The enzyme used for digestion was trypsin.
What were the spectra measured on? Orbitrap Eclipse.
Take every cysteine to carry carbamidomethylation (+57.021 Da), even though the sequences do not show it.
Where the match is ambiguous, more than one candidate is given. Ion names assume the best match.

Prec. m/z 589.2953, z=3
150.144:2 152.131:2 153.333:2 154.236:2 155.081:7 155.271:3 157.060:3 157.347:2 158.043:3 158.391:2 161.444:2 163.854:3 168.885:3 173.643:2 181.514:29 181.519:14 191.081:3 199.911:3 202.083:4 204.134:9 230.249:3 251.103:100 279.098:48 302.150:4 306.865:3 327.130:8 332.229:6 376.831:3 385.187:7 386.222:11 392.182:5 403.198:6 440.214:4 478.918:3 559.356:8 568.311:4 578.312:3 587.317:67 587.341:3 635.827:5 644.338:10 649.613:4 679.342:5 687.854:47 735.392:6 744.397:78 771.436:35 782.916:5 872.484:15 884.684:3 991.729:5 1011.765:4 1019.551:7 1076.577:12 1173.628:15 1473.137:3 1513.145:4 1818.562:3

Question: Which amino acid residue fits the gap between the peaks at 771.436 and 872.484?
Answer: Measured gap 101.048 versus residue mass 101.048: a match to threonine (T).

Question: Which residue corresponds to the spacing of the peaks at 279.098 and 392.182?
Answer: Peak-to-peak difference 113.084; matches leucine or isoleucine (L/I), residue mass 113.084.

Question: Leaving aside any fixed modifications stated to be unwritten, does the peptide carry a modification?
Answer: No, none.

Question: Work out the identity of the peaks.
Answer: 204.134 -> y(2) +GK | 332.229 -> y(3) +K | 559.356 -> y(5) +NI | 771.436 -> y(7) +PD | 386.222 -> y(7)++ | 872.484 -> y(8) +T | 1019.551 -> y(9) +F | 1076.577 -> y(10) +G | 1173.628 -> y(11) +P | 587.317 -> y(11)++ | 644.338 -> y(12)++ +N | 687.854 -> y(13)++ +S | 744.397 -> y(14)++ +I | 279.098 -> b(2) +DY | 392.182 -> b(3) +I | 578.312 -> y(11)-H2O++ | 635.827 -> y(12)-NH3++ | 679.342 -> y(13)-NH3++ | 735.392 -> y(14)-H2O++ | 251.103 -> a(2) | 155.081 -> internal PG | 202.083 -> internal SN | 302.150 -> internal PGF | 327.130 -> internal PDN | 403.198 -> internal PGFT | 440.214 -> internal PDNI | 568.311 -> internal PDNIK

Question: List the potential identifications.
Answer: DYISNPGFTPDNIKGK - 99%

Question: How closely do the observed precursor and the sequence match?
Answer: The theoretical value, m/z 589.2967, yields a relative error of -2.4 ppm.